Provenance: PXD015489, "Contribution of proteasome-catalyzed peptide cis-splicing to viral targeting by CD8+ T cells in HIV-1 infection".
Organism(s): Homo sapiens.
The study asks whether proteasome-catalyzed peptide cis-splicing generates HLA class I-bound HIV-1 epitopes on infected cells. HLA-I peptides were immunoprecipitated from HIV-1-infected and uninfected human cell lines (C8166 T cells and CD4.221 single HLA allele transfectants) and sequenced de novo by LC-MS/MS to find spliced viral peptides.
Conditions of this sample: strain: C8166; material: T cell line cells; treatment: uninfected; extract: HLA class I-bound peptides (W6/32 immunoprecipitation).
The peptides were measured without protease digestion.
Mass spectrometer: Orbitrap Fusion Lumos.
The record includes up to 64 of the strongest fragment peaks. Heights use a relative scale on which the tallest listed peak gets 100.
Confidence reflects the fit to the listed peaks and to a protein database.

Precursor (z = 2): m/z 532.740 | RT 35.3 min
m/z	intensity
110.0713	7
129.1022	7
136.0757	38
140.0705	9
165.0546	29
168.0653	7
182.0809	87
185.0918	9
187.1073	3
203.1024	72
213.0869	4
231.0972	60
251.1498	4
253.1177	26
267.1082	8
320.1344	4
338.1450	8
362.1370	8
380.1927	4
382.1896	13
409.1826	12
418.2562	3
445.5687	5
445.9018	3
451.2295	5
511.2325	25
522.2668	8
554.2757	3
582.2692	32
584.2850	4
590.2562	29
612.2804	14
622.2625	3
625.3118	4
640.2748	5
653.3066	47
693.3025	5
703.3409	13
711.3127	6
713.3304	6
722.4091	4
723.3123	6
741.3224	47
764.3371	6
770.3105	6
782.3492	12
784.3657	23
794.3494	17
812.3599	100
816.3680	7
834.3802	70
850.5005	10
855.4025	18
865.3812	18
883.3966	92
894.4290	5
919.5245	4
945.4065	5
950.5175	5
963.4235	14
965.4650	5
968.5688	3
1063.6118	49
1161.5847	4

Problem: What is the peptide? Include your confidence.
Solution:
1) TEMIHEAAY - almost certain

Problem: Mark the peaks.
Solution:
imm. H	110.0713
imm. Y	136.0757
y1	182.0809
a2	203.1024
b2-H2O	213.0869
b2	231.0972
int IH	251.1498
y2	253.1177
int HE	267.1082
int HEA-H2O	320.1344
int HEA	338.1450
b3	362.1370
int IHE	380.1927
int MIH	382.1896
int HEAA	409.1826
int IHEA	451.2295
int EMIH	511.2325
a5	584.2850
y5	590.2562
b5	612.2804
y6	703.3409
a6	713.3304
b6-H2O	723.3123
b6	741.3224
a7	784.3657
b7-H2O	794.3494
b7	812.3599
y7-H2O	816.3680
y7	834.3802
a8	855.4025
b8-H2O	865.3812
b8	883.3966
y8-H2O	945.4065
y8	963.4235

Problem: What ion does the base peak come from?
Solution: m/z 812.3599 = b7; the first 7 residues (TEMIHEA), charge 1+.

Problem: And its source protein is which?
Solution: Mitochondrial-processing peptidase subunit alpha (PMPCA, Q10713), residues 206 to 214.

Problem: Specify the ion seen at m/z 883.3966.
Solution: The annotation at m/z 883.3966 is b8, which stands for the first 8 residues (TEMIHEAA), charge 1+.

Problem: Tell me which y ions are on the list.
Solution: y1, y2, y5, y6, y7 and y8.